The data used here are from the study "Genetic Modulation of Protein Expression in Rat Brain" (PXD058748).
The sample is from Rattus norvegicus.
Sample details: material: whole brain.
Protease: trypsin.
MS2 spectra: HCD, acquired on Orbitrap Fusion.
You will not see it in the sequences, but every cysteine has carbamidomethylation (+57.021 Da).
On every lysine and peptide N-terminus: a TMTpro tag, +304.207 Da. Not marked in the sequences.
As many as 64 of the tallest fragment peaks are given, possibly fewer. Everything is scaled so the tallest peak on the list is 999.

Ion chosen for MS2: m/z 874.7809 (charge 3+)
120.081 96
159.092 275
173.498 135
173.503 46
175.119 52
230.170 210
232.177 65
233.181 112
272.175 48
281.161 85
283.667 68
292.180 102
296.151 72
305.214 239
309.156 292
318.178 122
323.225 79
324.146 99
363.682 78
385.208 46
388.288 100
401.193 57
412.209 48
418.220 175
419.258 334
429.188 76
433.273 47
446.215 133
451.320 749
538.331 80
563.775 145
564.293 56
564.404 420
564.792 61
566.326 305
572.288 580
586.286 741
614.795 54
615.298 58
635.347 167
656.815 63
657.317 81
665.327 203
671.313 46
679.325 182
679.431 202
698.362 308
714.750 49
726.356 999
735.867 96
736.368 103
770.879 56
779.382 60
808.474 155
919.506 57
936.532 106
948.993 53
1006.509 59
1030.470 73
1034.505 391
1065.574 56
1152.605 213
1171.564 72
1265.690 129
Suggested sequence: NFCPPNHWLSEQEDIK, 99%
Modified residues: only the fixed ones; Chemical formula: C105[13C]14H178N26[15N]4O34S; Cleavages seen: 13 of 15; Precursor neutral mass: 2621.321 Da; Order taken from the database: P4-N6
Peak labels:
726.356,b3
451.320,y1
586.286,b7 2+
564.404,y2
1034.505,b6
419.258,b1
698.362,a3
566.326,b2
309.156,internal PPN
159.092,W immonium
305.214,whole tag
1152.605,y7
679.431,y3
679.325,b8 2+
808.474,y4
446.215,internal PPNH
1265.690,y8
936.532,y5
736.368,b9 2+ isotope
324.146,internal HW
120.081,F immonium
735.867,b9 2+
538.331,a2
1171.564,b7
296.151,internal HW-CO
779.382,b10 2+
1006.509,a6
919.506,y5-NH3
1065.574,y6
948.993,y13 2+